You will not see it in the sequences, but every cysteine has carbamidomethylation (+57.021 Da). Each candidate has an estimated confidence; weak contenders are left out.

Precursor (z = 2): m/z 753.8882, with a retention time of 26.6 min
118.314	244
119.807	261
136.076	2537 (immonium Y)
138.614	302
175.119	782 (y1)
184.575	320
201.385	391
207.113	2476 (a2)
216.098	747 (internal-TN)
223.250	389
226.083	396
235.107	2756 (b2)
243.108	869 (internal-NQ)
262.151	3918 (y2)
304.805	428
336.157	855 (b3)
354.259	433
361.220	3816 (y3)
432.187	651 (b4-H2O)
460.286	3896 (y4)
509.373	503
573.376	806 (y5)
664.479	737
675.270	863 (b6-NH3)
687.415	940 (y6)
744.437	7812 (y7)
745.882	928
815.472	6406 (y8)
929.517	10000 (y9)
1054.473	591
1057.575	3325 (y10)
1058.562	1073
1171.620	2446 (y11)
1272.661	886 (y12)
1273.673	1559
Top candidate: YATNQNAGNIVVSR
ID confidence: high, 99%
PTMs: none; Molecular formula: C63H103N21O22; Theoretical neutral mass: 1505.7587 Da; Matched intensity: 87%; Source protein: Noelin (OLFM1, Q99784); Location: 368-381; Species: Homo sapiens; Stretches of unproven order: Y1-A2

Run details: Biological source: Homo sapiens. These are HCD spectra.